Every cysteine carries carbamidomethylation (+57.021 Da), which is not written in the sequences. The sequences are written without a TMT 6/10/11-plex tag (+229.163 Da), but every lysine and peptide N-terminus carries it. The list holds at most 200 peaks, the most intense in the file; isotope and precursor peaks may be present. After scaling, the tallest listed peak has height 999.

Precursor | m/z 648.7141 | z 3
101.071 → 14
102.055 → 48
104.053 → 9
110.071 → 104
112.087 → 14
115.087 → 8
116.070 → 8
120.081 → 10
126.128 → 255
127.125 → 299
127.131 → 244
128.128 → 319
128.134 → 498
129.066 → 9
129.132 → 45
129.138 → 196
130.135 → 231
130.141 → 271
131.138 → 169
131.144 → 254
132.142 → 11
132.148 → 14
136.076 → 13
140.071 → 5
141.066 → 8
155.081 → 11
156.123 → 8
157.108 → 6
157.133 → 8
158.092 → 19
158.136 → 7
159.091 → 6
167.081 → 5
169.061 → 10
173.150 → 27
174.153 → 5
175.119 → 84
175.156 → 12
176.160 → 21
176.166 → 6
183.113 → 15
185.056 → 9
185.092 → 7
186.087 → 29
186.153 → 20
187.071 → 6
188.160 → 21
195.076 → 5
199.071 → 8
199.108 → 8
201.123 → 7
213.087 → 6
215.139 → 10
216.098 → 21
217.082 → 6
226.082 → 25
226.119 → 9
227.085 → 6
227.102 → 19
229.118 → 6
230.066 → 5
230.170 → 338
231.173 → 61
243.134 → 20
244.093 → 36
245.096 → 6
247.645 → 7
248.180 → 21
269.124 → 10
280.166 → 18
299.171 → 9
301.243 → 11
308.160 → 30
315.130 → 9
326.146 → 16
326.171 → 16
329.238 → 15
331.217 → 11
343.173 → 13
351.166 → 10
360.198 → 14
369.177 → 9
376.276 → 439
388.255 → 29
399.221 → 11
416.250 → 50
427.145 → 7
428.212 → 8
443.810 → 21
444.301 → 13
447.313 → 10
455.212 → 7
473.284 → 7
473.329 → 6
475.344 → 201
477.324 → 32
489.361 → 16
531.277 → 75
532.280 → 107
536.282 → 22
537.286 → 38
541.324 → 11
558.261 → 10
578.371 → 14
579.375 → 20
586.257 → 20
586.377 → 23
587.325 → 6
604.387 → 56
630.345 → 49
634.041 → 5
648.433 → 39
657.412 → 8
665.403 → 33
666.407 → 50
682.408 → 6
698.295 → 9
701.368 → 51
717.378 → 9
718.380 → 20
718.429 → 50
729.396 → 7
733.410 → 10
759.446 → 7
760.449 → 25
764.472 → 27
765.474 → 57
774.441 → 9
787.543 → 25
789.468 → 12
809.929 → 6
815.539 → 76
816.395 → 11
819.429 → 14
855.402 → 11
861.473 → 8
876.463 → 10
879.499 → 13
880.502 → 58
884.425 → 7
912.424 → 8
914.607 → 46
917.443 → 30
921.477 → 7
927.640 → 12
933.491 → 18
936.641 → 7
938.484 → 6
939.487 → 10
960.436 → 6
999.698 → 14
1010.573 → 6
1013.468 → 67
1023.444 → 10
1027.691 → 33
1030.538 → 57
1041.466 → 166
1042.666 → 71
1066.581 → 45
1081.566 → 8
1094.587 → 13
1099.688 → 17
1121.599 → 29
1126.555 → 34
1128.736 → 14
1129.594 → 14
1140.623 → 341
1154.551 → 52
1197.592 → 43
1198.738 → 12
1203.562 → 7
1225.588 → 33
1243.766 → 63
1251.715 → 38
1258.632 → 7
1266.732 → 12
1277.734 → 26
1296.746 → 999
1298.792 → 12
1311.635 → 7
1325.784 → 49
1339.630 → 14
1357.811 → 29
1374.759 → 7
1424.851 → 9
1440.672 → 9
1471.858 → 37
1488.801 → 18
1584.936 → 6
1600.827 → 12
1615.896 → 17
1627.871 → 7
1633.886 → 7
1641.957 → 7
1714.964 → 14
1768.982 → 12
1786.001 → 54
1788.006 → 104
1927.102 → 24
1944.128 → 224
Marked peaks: 175.119: y1 +R, 360.198: y3 +GQ, 473.284: y4 +L, 587.325: y5 +N, 701.368: y6 +N, 816.395: y7 +D, 917.443: y8 +T, 1129.594: y10 +VL, 1258.632: y11 +E, 1615.896: y12 +K, 329.238: b1 +V, 815.539: b3 +KE, 914.607: b4 +V, 1027.691: b5 +L, 1128.736: b6 +T, 1243.766: b7 +D, 1357.811: b8 +N, 1471.858: b9 +N, 1584.936: b10 +L, 1641.957: b11 +G, 157.108: y1-H2O, 158.092: y1-NH3, 343.173: y3-NH3, 301.243: a1, 787.543: a3, 999.698: a5, 1944.128: prec, 101.071: immonium Q, 102.055: immonium E, 112.087: immonium R-NH3, 230.170: cleaved tag, 126.128: reporter ion, 127.125: reporter ion, 127.131: reporter ion, 128.128: reporter ion, 128.134: reporter ion, 129.132: reporter ion, 129.138: reporter ion, 130.135: reporter ion, 130.141: reporter ion, 131.138: reporter ion, 131.144: reporter ion, 132.142: reporter ion+i, 132.148: reporter ion+i, 231.173: cleaved tag+i
Suggested sequence: VKEVLTDNNLGQR
How sure: 90%
Calculated mass: 1943.1206 Da; Explained intensity: 45%; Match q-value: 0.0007; Observed mass: 1943.120 Da; Order taken from the database: none

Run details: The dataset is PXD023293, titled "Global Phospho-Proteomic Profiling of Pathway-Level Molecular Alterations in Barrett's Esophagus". The sample originates from Homo sapiens. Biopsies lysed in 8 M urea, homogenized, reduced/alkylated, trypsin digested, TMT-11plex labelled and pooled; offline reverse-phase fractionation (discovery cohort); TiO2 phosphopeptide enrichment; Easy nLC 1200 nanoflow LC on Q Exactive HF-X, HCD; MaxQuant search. Sample details: material: esophageal biopsy; multiplexed: Barrett's esophagus, paired adjacent normal and non-Barrett's control biopsies. enzyme=trypsin. The instrument was Q Exactive HF-X. The peak lists were processed by MaxQuant, which moves fragments of known charge to their 1+ m/z.